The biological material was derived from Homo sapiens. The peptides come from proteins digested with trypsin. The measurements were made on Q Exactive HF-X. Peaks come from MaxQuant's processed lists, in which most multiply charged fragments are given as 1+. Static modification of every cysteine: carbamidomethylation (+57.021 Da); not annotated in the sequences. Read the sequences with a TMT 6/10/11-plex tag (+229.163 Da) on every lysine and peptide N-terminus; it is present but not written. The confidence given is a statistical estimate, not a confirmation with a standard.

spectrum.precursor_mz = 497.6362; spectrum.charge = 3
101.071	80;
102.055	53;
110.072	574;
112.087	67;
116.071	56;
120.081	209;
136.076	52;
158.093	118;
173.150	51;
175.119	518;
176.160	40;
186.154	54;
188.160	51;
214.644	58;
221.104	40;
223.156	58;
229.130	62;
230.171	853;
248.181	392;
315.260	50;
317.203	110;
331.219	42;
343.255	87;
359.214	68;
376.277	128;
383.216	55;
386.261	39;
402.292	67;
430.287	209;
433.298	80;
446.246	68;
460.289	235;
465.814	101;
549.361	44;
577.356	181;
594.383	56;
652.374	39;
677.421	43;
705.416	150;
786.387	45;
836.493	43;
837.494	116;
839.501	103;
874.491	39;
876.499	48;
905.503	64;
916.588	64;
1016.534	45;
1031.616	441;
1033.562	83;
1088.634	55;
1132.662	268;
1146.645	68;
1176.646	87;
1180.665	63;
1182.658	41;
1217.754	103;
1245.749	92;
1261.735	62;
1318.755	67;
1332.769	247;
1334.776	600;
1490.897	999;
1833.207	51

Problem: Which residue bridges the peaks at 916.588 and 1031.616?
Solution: Spacing 115.028 -> aspartate (D), residue mass 115.027.

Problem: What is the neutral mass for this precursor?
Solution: 1489.887 Da, found by subtracting 1.00728 from the m/z and multiplying the difference by 3.

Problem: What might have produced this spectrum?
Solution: ESLKDTIAR
Confidence in the match: 99%

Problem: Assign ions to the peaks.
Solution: 1490.897 parent | 230.171 intact tag | 175.119 y(1) | 1031.616 b(5) | 1132.662 b(6) | 460.289 y(4) | 158.093 y(1)-NH3 | 1217.754 a(7) | 1245.749 b(7) | 446.246 b(2) | 359.214 b(1) | 112.087 imm(R-NH3) | 916.588 b(4) | 229.130 y(2)-NH3 | 102.055 imm(E) | 331.219 a(1)

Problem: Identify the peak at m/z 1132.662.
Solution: The ion b(6) gives the peak at m/z 1132.662; it corresponds to the first 6 residues (ESLKDT), charge 1+.

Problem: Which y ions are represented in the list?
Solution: y1 and y4.

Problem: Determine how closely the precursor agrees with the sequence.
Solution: Calc. m/z 497.6363, error -0.1 ppm.